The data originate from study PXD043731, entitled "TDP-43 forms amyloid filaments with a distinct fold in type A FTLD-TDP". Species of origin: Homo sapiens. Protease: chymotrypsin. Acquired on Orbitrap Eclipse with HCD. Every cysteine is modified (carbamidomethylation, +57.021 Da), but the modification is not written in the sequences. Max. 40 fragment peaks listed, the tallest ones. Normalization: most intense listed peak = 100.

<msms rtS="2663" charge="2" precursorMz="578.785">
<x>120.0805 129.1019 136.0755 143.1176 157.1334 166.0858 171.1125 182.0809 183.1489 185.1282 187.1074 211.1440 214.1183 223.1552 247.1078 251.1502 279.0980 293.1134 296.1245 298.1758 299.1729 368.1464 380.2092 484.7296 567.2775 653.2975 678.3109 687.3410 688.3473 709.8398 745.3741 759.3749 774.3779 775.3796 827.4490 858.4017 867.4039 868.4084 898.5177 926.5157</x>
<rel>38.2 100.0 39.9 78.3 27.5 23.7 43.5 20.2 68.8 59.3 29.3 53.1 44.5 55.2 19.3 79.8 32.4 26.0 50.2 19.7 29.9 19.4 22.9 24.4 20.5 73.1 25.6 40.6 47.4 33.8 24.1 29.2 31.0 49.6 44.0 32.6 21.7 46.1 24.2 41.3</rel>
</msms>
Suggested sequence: GLQYQDTKGF (confidence 90%)
Chemical formula: C52H77N13O17
Share of listed intensity explained: 22%
Bond coverage: 4 of 9
Protein: Moesin (MSN, P26038)
Species: Homo sapiens
Precursor neutral mass: 1155.555 Da
Stretches of unproven order: G1-L2, Y4-Q5, D6-G9
Identified fragments: y_1 at 166.0858, y_5 at 567.2775, y_7 at 858.4017, b_2 at 171.1125, b_3 at 299.1729, y_6-NH3 at 678.3109, y_8-H2O++ at 484.7296, a_2 at 143.1176, imm F at 120.0805, imm Y at 136.0755